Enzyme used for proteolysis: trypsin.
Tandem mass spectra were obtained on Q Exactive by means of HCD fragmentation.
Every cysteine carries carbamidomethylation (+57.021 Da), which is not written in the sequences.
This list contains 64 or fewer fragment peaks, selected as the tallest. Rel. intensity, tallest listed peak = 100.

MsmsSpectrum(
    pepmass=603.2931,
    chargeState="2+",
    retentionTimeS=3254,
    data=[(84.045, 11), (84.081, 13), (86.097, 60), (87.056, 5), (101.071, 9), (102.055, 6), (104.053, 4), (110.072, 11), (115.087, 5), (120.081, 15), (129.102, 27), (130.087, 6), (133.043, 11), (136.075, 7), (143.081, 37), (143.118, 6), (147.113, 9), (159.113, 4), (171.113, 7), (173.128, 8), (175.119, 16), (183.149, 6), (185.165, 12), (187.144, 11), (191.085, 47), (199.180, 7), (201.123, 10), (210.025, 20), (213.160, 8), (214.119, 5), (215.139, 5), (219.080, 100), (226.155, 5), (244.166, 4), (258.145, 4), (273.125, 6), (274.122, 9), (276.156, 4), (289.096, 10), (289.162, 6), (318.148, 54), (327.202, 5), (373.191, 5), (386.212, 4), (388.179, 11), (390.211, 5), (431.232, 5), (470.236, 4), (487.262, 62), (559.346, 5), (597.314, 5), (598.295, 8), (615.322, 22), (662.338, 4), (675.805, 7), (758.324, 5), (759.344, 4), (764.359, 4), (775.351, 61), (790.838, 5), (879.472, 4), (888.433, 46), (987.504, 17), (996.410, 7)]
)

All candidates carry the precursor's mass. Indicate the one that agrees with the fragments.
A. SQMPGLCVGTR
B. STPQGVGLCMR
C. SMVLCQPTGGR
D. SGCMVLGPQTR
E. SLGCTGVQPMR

Answer: C, SMVLCQPTGGR. How many b and y ions match? 1 for A, 1 for B, 12 for C, 1 for D and 3 for E.

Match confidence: secure
Explained peaks:
- 84.045: Imm-Q-NH3
- 86.097: Imm-L/I
- 101.071: Imm-Q
- 104.053: Imm-M
- 133.043: Imm-C(cam)
- 175.119: y1+
- 185.165: int. VL-CO
- 191.085: a2+
- 213.160: int. VL
- 219.080: b2+
- 274.122: int. LC
- 289.096: int. CQ
- 289.162: y3+
- 318.148: b3+
- 373.191: int. VLC
- 388.179: y7++
- 390.211: y4+
- 431.232: b4+
- 470.236: y5-NH3+
- 487.262: y5+
- 597.314: y6-H2O+
- 598.295: y6-NH3+
- 615.322: y6+
- 758.324: y7-NH3+
- 775.351: y7+
- 888.433: y8+
- 987.504: y9+